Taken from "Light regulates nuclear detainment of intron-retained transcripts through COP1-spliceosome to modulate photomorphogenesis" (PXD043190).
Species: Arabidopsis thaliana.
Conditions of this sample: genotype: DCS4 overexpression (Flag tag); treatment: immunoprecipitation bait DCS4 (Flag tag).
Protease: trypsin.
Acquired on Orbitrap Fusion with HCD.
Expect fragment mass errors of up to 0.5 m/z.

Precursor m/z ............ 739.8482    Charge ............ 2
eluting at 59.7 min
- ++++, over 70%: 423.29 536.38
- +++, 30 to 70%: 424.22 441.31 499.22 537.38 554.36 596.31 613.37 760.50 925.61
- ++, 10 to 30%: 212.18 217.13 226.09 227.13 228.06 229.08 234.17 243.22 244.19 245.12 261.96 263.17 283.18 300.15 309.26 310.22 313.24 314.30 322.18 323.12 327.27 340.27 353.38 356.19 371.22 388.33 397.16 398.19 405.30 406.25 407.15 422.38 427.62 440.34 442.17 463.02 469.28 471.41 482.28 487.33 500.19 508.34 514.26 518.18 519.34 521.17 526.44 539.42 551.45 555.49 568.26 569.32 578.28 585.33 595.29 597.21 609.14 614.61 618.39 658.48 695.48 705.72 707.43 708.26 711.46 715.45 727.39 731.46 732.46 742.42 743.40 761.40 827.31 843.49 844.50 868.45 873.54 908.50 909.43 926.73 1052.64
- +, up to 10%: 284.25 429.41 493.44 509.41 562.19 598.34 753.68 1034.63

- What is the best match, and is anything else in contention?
  NPQTIPTDGQNFF (confident, 99%)

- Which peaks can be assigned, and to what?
  212.18 is b2 | 313.24 is y2 | 322.18 is b3-H2O | 340.27 is b3 | 423.29 is b4-H2O | 441.31 is b4 | 442.17 is b4+i | 536.38 is b5-H2O | 554.36 is b5 | 595.29 is y5-NH3 | 727.39 is y6 | 908.50 is y8-NH3 | 909.43 is y8-NH3+i | 925.61 is y8 | 926.73 is y8+i | 1052.64 is b10

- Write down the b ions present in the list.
  b2, b3, b4, b5 and b10.

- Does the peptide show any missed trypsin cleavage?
  No missed cleavages.